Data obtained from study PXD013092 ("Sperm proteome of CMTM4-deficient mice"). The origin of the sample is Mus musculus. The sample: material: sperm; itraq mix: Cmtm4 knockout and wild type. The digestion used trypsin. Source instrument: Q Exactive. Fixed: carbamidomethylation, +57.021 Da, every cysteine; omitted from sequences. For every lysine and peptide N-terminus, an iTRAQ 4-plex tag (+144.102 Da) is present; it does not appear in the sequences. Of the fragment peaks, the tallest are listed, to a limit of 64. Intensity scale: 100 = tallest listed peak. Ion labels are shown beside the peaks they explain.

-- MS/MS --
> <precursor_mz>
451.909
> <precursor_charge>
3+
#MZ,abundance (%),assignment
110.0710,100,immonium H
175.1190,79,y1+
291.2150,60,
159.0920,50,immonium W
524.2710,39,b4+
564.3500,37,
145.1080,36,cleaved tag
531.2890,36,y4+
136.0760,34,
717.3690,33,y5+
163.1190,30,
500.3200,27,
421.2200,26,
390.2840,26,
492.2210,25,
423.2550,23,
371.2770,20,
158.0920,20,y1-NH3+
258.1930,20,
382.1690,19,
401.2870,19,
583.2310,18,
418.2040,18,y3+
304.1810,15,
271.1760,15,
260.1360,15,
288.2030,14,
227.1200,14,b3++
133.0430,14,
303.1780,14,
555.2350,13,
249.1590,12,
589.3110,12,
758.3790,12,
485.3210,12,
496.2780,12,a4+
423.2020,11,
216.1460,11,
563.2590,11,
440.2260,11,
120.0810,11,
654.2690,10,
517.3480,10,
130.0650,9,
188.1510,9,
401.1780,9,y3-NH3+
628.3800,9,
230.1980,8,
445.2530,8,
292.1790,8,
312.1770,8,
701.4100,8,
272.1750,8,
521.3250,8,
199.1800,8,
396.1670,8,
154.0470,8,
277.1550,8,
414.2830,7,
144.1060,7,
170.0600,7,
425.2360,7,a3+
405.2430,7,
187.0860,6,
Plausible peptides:
- HGNALWLNER - very high
Formula: C57[13C]3H92N19[15N]O16
Matched intensity: 37%
Backbone bonds with an ion: 6 of 9
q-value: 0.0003
Protein match: Propionyl-CoA carboxylase alpha chain, mitochondrial (Pcca, Q91ZA3)
Position in protein: 275-284
Organism: Mus musculus
Residues whose order the peaks leave open: H1-N3, N8-E9